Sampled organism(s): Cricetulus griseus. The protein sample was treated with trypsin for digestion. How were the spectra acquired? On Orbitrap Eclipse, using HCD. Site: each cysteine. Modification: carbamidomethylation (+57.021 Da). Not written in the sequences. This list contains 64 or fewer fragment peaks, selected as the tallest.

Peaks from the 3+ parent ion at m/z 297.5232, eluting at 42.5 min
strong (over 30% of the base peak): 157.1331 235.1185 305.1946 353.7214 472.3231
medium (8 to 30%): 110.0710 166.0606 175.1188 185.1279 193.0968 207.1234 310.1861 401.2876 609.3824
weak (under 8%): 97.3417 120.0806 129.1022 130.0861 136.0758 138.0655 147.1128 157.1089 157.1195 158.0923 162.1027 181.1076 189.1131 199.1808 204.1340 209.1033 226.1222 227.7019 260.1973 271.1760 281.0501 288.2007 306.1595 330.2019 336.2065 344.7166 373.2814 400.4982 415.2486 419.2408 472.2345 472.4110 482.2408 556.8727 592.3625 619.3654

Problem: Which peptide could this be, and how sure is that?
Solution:
  ALPHAILR	very high, 99%

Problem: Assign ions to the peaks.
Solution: 110.0710 H immonium, 157.1089 y1-H2O, 157.1331 a2, 158.0923 y1-NH3, 175.1188 y1, 181.1076 int(HA-CO), 185.1279 b2, 207.1234 int(PH-CO), 209.1033 int(HA), 235.1185 int(PH), 271.1760 y2-NH3, 288.2007 y2, 305.1946 y5^2, 353.7214 y6^2, 401.2876 y3, 419.2408 b4, 472.3231 y4, 609.3824 y5

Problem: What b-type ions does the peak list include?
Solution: b2 and b4.

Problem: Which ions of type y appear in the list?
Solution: y1, y2, y3, y4, y5 and y6.

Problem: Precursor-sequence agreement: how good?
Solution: From the calculated m/z, 297.5239, an error of -2.2 ppm follows.